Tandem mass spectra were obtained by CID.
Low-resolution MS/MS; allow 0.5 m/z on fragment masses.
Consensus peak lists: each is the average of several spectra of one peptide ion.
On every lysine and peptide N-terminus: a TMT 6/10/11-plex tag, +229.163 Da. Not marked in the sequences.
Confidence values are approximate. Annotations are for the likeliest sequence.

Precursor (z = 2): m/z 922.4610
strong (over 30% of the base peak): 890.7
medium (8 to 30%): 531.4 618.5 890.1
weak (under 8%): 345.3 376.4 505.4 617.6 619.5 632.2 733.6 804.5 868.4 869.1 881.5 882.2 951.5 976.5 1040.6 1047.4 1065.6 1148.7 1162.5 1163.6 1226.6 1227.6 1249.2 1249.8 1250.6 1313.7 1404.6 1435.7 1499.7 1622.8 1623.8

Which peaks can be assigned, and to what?
376.4 = y1 +K | 505.4 = y2 +E | 618.5 = y3 +I | 733.6 = y4 +D | 804.5 = y5 +A | 1313.7 = y9 | 345.3 = b1 +D | 531.4 = b3 +AD | 1040.6 = b7 | 1226.6 = b9 +AD | 619.5 = y3 isotope | 1227.6 = b9 isotope

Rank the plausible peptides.
DADTM[+15.9949]NFADIEK
Probability: 99%

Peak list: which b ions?
b1, b3, b7 and b9.

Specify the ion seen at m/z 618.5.
For m/z 618.5, the assignment is y3: the last 3 residues (IEK), charge 1+.